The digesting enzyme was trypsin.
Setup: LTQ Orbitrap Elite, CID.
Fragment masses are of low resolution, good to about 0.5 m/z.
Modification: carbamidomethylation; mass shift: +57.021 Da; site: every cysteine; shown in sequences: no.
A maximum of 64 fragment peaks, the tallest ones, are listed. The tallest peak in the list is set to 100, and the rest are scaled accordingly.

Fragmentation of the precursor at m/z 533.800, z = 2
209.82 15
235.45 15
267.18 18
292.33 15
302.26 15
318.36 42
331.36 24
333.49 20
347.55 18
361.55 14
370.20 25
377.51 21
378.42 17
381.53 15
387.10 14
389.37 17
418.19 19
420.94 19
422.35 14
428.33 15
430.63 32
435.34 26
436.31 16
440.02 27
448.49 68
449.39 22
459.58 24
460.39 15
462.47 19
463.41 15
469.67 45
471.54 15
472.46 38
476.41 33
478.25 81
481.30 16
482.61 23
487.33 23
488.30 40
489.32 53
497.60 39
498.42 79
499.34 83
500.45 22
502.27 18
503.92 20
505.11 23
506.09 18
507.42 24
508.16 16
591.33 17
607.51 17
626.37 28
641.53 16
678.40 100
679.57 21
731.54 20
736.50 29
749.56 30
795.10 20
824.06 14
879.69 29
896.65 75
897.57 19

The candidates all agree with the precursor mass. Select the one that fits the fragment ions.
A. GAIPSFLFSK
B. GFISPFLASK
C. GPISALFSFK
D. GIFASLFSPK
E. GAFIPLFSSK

Candidate D: GIFASLFSPK. b and y ions matched to peaks: 4 for A, 6 for B, 3 for C, 12 for D and 4 for E.

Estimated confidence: high, 99%
Fragment annotation:
678.40  y_6+
478.25  y_4+
896.65  y_8+
318.36  b_3+
476.41  b_5+
749.56  y_7+
736.50  b_7+
331.36  y_3+
679.57  y_6+ iso1
731.54  y_7-H2O+
897.57  y_8+ iso1
389.37  b_4+